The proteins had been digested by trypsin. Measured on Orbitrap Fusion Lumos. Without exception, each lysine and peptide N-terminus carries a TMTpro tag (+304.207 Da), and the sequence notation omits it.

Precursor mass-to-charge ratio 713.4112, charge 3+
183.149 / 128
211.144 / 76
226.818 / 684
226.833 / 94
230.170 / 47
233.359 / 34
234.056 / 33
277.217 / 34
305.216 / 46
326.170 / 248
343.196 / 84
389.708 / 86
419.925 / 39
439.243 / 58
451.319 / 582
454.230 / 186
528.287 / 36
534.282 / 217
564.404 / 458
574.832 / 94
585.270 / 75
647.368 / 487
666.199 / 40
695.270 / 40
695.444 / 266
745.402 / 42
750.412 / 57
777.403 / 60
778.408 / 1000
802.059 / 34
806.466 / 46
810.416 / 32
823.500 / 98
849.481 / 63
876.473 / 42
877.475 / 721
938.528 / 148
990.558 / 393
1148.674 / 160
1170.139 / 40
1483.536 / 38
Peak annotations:
m/z 451.319: y1 +K
m/z 564.404: y2 +L
m/z 695.444: y3 +M
m/z 823.500: y4 +Q
m/z 938.528: y5 +D
m/z 1148.674: y7 +PL
m/z 574.832: y7++
m/z 534.282: b3 +GGN[Deamidated]
m/z 647.368: b4 +L
m/z 778.408: b5 +M
m/z 877.475: b6 +V
m/z 990.558: b7 +L
m/z 750.412: a5
m/z 849.481: a6
m/z 183.149: internal LP-CO
m/z 211.144: internal LP
m/z 326.170: internal PLD
m/z 454.230: internal PLDQ
m/z 585.270: internal PLDQM
m/z 305.216: whole tag
Ranking:
1. GGN[Deamidated]LMVLPLDQMLK 0.95
PTMs: deamidation on N3; Chemical formula: C83[13C]14H166N18[15N]4O26S2; Precursor error: -0.9 ppm; Explained intensity: 77%; Backbone bonds with an ion: 10 of 13; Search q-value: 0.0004; Measured neutral mass: 2137.212 Da; Order not shown by the fragments: G1-N3, P8-L9